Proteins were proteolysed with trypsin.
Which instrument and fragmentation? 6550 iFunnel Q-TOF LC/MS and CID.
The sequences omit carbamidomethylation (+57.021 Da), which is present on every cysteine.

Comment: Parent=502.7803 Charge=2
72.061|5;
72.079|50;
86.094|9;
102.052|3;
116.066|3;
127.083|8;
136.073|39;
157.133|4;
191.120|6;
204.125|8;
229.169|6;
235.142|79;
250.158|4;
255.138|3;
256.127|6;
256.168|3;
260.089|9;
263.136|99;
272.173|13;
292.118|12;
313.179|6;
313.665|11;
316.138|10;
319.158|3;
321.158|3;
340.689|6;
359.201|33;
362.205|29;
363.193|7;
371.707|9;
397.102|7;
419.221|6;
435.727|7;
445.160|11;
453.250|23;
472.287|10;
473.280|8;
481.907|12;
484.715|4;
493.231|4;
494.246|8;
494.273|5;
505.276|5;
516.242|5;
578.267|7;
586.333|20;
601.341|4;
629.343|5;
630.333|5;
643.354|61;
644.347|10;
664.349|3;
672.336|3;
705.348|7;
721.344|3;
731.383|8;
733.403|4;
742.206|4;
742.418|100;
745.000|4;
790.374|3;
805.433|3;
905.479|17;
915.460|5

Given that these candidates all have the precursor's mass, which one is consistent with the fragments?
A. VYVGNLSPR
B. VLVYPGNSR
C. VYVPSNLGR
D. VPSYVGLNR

Which one? A, VYVGNLSPR. Looking at matched b and y ions, we get 12 for A, 2 for B, 7 for C and 2 for D.

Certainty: 99%
Interpreted peaks: y2 272.173, y3 359.201, y4 472.287, y5 586.333, y6 643.354, y7 742.418, y7++ 371.707, y8 905.479, y8++ 453.250, b2 263.136, b3 362.205, b4 419.221, y6-H2O++ 313.179, y6-NH3++ 313.665, y7-NH3++ 363.193, b5-NH3 516.242, a2 235.142, parent-NH3++ 494.273, imm(V) 72.079, imm(L/I) 86.094, imm(Y) 136.073